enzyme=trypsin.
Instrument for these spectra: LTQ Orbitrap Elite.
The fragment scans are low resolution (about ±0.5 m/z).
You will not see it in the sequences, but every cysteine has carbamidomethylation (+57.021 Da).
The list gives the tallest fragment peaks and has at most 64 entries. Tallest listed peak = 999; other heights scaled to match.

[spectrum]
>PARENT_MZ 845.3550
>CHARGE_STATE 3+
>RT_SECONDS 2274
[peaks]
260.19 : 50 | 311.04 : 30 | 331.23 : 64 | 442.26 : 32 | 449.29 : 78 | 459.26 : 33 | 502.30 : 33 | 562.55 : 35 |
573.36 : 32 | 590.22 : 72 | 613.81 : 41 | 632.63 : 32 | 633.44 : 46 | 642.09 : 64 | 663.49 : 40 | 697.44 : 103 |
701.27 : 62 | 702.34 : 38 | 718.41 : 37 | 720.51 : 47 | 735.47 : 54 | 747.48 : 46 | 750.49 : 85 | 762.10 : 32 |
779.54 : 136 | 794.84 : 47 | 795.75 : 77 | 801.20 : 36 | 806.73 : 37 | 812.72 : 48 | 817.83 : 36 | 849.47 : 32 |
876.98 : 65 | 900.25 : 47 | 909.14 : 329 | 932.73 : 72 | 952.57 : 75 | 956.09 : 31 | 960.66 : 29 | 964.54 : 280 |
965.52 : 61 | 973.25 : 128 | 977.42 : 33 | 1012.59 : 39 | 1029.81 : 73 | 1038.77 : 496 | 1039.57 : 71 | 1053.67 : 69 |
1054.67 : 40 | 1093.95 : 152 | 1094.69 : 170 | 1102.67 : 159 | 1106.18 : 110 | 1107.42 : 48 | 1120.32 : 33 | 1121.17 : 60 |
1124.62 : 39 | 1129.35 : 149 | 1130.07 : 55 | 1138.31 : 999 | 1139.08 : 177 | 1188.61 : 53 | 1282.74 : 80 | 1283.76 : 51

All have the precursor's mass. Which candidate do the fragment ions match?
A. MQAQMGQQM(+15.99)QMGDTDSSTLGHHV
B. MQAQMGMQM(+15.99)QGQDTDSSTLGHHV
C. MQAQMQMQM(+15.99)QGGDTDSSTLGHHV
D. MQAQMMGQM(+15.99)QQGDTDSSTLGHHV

The answer is MQAQMQMQM(+15.99)QGGDTDSSTLGHHV, option C.

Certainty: fairly high, 95%
What each peak is: [(260.19, "b2+"), (331.23, "b3+"), (442.26, "b4-NH3+"), (449.29, "y4+"), (459.26, "b4+"), (573.36, "b5-NH3+"), (642.09, "y13++"), (663.49, "y6+"), (718.41, "b6+"), (750.49, "y7+"), (779.54, "y15++"), (849.47, "b7+"), (909.14, "y17++"), (952.57, "y9+"), (973.25, "y18++"), (977.42, "b8+"), (1038.77, "y19++"), (1053.67, "y10+"), (1054.67, "y10+ isotope"), (1093.95, "y20-NH3++ or y20-H2O++"), (1102.67, "y20++"), (1124.62, "b9+"), (1129.35, "y21-H2O++"), (1138.31, "y21++"), (1282.74, "y13+"), (1283.76, "y13+ isotope")]